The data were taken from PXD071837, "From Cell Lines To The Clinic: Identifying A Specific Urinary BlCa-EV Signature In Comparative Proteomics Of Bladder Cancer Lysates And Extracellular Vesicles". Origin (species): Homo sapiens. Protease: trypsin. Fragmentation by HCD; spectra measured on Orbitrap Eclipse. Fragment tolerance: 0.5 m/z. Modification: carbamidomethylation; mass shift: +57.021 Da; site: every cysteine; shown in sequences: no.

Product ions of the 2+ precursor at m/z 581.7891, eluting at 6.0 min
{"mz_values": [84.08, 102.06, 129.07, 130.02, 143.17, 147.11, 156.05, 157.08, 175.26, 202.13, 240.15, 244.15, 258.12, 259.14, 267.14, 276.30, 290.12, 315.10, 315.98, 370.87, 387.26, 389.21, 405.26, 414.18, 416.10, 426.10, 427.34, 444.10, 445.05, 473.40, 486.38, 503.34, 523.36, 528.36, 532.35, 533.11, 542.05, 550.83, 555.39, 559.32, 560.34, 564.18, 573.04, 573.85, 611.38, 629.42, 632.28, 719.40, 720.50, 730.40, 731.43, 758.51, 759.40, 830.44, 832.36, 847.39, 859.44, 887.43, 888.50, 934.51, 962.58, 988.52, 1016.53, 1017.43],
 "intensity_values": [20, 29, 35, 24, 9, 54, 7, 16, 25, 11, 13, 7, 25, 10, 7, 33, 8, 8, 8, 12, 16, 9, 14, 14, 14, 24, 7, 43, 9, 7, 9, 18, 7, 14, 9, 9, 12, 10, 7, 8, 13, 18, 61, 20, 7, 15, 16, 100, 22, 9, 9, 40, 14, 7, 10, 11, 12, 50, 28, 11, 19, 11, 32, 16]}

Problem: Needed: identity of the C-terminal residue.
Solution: Lysine, written K.

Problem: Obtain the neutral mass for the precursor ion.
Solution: The value is 1161.564 Da, the product of (m/z − 1.00728) and 2.

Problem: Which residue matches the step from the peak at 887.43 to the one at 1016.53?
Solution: Peak-to-peak difference 129.10; matches glutamate (E), residue mass 129.04.

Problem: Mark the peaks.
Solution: [(573.04, "parent-H2O++"), (147.11, "y_1"), (887.43, "b_8"), (758.51, "b_7"), (129.07, "a_1"), (276.30, "y_2"), (1016.53, "b_9"), (888.50, "b_8 M+1"), (258.12, "y_2-H2O"), (1017.43, "b_9 M+1"), (387.26, "y_3-H2O"), (629.42, "b_6"), (528.36, "b_5"), (759.40, "b_7 M+1"), (405.26, "y_3"), (414.18, "b_4"), (988.52, "y_9-H2O or a_9"), (731.43, "y_6-H2O"), (315.10, "b_3"), (611.38, "b_6-H2O"), (244.15, "b_2"), (830.44, "y_7-H2O")]

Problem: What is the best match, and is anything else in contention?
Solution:
#1 RSAVNTEEEK [0.99]

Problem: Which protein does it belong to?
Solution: Alpha-mannosidase 2 (MAN2A1, Q16706), residues 987 to 996.

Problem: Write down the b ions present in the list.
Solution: b2, b3, b4, b5, b6, b7, b8 and b9.

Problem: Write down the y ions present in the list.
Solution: y1, y2 and y3.